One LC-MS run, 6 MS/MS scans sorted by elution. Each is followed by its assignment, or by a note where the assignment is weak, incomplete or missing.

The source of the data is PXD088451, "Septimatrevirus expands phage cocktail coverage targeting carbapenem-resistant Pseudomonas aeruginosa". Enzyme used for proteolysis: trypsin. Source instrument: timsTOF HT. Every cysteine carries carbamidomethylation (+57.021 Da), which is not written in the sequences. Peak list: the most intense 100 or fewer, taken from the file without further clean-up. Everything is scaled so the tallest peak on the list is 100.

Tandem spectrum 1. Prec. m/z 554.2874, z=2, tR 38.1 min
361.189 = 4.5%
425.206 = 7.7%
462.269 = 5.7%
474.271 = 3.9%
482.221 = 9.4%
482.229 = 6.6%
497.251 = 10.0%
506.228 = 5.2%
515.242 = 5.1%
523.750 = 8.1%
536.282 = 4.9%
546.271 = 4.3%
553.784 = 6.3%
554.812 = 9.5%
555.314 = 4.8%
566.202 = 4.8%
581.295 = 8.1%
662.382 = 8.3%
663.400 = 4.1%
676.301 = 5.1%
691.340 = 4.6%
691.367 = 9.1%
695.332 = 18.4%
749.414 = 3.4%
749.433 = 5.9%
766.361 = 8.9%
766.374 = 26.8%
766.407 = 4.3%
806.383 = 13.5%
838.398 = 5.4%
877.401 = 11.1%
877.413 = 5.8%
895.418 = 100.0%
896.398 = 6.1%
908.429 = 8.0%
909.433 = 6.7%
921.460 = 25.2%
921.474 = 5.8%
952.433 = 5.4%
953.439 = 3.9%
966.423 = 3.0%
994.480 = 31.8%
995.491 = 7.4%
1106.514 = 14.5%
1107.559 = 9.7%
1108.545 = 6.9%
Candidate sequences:
1. IVEANVGYDK [0.99]
Peak identities:
y3 425.206
y4 482.221
y5 581.295
y6 695.332
y7 766.374
y8 895.418
y9 994.480
y8-18 877.401
y9+i 995.491

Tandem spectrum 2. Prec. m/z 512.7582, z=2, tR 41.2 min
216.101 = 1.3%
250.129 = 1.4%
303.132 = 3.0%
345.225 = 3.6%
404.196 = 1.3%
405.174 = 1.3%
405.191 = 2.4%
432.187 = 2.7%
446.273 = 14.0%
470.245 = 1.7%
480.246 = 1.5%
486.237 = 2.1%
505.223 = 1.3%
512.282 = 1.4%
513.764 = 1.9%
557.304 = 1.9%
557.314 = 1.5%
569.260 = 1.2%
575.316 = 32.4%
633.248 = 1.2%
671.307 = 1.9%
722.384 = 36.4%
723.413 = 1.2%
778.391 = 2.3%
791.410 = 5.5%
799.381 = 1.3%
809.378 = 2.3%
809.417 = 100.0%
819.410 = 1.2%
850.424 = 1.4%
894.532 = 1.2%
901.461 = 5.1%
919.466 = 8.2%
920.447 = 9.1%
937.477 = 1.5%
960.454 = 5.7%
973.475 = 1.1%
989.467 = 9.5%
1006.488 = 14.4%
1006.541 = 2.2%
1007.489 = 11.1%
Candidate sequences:
1. SQSFETGLR [0.99]
Peak identities:
y3 345.225
y4 446.273
y5 575.316
y6 722.384
y7 809.417
y8 937.477
b2 216.101
b3 303.132
y5-18 557.304
y7-18 791.410
y8-18 919.466
y8-17 920.447
b4-18 432.187

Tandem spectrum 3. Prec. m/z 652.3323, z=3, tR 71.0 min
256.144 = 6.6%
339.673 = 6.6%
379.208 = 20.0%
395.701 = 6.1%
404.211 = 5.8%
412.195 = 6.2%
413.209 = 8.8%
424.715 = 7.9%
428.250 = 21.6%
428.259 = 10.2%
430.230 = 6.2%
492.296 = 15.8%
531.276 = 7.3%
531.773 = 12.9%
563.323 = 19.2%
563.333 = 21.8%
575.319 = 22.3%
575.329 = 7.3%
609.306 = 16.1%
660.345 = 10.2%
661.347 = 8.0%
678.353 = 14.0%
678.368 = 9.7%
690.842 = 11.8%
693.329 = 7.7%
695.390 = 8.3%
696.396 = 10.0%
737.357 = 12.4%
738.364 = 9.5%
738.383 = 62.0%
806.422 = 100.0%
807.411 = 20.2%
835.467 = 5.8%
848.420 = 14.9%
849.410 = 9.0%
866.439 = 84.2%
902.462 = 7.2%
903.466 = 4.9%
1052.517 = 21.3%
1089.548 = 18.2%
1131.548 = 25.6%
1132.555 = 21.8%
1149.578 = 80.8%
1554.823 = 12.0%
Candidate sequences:
1. LHQLADQPWQYFPSPK [0.99]
Peak identities:
y4 428.250
y5 575.319
y6 738.383
y7 866.439
y8 1052.517
y9 1149.578
b3 379.208
b4 492.296
b5 563.333
b6 678.353
b7 806.422
b9 1089.548
b10^2 609.306
b11^2 690.842
y7-18 848.420
y7-17 849.410
y7-18^2 424.715
y9-18 1131.548
b6-18 660.345
int QPW 412.195
b6-18+i 661.347
y9-18+i 1132.555

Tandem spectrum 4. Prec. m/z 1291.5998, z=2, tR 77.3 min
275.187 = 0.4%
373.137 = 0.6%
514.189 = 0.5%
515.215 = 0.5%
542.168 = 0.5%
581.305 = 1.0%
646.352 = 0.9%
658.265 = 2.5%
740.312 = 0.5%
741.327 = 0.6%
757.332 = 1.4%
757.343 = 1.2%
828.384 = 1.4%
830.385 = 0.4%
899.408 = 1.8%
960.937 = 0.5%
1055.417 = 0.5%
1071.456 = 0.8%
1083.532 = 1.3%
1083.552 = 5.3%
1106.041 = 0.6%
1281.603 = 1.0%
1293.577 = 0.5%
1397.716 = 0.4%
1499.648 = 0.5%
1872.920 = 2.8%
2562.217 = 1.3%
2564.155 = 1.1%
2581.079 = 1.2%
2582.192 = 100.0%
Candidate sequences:
1. NEEGEVVAAGDDEALPEYLYSGVR [0.90]
Peak identities:
y5 581.305
y9 1083.552
b3 373.137
b6 658.265
b7 757.332
b8 828.384
b9 899.408
b11 1071.456
b15 1499.648
b5-17 542.168
b7-17 740.312
precursor 2582.192

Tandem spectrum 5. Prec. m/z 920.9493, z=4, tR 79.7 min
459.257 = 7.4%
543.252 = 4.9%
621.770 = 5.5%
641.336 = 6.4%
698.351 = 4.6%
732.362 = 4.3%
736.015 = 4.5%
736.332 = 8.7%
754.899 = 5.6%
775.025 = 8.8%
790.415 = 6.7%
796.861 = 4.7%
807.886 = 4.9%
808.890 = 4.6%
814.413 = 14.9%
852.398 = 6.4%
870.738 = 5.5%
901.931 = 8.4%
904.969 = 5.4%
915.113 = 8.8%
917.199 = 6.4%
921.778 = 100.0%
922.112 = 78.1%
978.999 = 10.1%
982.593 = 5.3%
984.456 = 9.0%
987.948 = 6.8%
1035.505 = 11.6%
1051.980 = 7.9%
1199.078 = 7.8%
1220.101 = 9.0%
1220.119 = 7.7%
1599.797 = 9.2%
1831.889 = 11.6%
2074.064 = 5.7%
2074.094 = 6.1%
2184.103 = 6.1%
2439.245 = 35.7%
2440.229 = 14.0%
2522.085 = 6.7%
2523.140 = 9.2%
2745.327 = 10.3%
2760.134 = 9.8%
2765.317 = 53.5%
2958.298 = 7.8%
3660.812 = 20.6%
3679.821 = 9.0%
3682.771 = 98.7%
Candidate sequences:
1. YHVQNLDNEEPGTIDFTQAIPDDSYFKPSALR [0.60]
2. other [0.40]
Peak identities:
y12^2 698.351
y13^2 754.899
y14^2 790.415
y16^2 904.969
y19 2184.103
y22 2439.245
y22^2 1220.119
b8 984.456
b10^2 621.770
b7-18 852.398
b14-18^2 796.861
y22+i 2440.229

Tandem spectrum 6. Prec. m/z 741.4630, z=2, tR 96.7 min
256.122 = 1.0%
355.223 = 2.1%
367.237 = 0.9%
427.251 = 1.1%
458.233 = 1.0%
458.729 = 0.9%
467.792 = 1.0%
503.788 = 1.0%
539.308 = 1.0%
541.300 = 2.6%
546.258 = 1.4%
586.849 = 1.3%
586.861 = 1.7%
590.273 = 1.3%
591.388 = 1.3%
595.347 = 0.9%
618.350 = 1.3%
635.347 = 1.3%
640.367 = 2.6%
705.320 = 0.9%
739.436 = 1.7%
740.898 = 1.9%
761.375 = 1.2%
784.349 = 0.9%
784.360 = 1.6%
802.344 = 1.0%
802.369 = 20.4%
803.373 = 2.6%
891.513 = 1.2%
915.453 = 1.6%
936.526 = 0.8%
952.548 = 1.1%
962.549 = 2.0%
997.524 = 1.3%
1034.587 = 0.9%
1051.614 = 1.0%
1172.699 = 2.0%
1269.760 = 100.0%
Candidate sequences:
1. VLPPLAGQFISLVK [0.90]
Peak identities:
y8 891.513
y9 962.549
y11 1172.699
y11^2 586.861
y12 1269.760
b6 591.388